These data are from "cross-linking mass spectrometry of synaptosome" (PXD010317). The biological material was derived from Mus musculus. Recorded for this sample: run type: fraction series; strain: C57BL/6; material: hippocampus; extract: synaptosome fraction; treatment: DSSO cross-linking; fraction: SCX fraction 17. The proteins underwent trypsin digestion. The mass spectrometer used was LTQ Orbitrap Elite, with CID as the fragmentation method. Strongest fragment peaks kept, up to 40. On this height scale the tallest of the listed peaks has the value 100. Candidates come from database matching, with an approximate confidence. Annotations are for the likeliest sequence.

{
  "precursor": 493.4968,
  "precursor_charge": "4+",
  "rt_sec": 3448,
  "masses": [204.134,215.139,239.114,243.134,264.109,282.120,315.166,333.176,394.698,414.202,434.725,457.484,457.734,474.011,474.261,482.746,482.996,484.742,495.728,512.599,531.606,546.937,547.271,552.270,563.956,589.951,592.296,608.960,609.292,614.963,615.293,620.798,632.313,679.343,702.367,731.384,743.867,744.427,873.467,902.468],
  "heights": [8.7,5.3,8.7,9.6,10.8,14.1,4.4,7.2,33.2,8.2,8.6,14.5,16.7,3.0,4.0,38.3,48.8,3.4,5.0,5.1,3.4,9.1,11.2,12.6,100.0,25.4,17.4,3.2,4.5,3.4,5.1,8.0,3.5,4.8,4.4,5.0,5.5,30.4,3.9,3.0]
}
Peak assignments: 204.13 (y2 +GK), 333.18 (y3 +E), 394.70 (y7++), 495.73 (y9++ +SD), 552.27 (y10++ +L), 620.80 (y11++ +H), 414.20 (y11+++), 512.60 (y14+++ +PVV), 531.61 (y15+++ +G), 563.96 (y16+++ +P), 457.48 (y17++++ +H), 282.12 (b2 +(+43.01)-TH), 632.31 (b6), 731.38 (b7 +V), 434.73 (b8++ +H), 592.30 (b11++ +LSD), 546.94 (b15+++), 589.95 (b16+++ +E), 608.96 (b17+++ +G), 315.17 (y3-H2O), 264.11 (b2-H2O), 457.73 (y17++++ M+1), 547.27 (b15+++ M+1), 609.29 (b17+++ M+1)
Best hit: (+43.01)-THPGPVVHLSDSPRDEGK
Confidence: medium, 80%
Alternative assignments: other (very low, 20%)
Precursor neutral mass: 1969.958 Da